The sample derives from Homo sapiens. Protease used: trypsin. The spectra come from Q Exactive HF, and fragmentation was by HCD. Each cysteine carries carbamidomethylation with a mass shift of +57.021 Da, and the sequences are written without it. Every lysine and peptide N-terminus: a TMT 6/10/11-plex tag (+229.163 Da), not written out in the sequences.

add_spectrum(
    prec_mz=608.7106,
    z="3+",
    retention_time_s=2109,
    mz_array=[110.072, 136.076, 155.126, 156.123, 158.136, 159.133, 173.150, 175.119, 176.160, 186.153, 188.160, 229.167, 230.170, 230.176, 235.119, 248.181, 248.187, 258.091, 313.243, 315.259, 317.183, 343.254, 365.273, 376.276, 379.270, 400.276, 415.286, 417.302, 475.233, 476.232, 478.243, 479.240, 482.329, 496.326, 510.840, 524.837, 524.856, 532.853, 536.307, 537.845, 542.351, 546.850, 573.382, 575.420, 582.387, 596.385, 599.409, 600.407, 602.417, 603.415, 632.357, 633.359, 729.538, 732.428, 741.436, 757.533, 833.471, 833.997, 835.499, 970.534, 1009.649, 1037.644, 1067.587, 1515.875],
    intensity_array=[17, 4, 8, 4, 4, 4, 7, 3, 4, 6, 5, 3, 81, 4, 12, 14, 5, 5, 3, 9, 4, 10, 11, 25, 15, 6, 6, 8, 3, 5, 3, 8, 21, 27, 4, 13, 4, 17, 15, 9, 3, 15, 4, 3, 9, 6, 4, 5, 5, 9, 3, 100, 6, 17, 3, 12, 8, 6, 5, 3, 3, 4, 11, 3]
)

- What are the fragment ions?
    376.28 y1
  536.31 y2
  633.36 y3
  317.18 y3²⁺
  732.43 y4
  833.47 y5
  970.53 y6
  1067.59 y7
  741.44 y9²⁺
  343.25 b1
  400.28 b2
  757.53 b3
  379.27 b3²⁺
  496.33 b5²⁺
  546.85 b6²⁺
  596.39 b7²⁺
  537.85 b6-H2O²⁺
  315.26 a1
  729.54 a3
  235.12 int. PH
  258.09 int. PC
  415.29 int. GK
  110.07 H immonium
  230.17 intact tag

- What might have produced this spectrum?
  IGKPHTVPCK (prob. 99%)

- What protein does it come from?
  Small ribosomal subunit protein uS5 (RPS2, P15880), residues 174 to 183.

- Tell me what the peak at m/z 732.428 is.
  Ion y4 is the peak at m/z 732.428: the last 4 residues (VPCK), charge 1+.

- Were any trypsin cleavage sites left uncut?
  Missed cleavages: none.